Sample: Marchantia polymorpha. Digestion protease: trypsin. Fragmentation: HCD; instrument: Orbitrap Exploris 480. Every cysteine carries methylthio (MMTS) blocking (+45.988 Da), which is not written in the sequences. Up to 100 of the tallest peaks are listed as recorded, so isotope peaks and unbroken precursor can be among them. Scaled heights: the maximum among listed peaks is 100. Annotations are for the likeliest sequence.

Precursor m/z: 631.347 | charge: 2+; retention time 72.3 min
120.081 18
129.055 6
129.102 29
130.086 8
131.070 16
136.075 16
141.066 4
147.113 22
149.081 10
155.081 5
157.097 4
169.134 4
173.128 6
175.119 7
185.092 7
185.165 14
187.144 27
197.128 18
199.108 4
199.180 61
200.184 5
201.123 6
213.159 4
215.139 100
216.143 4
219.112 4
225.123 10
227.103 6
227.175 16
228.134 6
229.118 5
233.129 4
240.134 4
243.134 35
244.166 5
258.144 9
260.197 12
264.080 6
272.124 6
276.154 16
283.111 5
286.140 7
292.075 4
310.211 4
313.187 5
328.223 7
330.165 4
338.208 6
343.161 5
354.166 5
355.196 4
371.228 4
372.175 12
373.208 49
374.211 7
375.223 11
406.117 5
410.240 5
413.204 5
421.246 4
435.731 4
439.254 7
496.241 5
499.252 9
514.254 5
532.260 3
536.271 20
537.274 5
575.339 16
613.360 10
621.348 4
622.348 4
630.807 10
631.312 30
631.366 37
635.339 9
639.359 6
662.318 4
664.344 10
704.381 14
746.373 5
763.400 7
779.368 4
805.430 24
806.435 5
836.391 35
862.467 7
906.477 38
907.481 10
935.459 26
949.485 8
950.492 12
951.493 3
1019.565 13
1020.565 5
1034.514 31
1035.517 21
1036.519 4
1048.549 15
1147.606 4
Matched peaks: 129.102 [y1-H2O] | 130.086 [y1-NH3] | 147.113 [y1] | 215.139 [a2] | 216.143 [a2 M+1] | 225.123 [b2-H2O] | 243.134 [b2] | 258.144 [y2-H2O] | 276.154 [y2] | 328.223 [a3] | 330.165 [ESL internal] | 338.208 [b3-H2O] | 375.223 [y3] | 439.254 [b4-H2O] | 575.339 [y5] | 704.381 [y6] | 805.430 [y7] | 806.435 [y7 M+1] | 906.477 [y8] | 907.481 [y8 M+1] | 1019.565 [y9] | 1020.565 [y9 M+1]
Interpretation: ELLTTESLVEK 0.99
Mods: none | Chemical formula: C55H96N12O21 | Source protein: Uncharacterized protein (AXG93_4170s1040, A0A176VML5) | Protein positions: 867-877 | Species: Marchantia polymorpha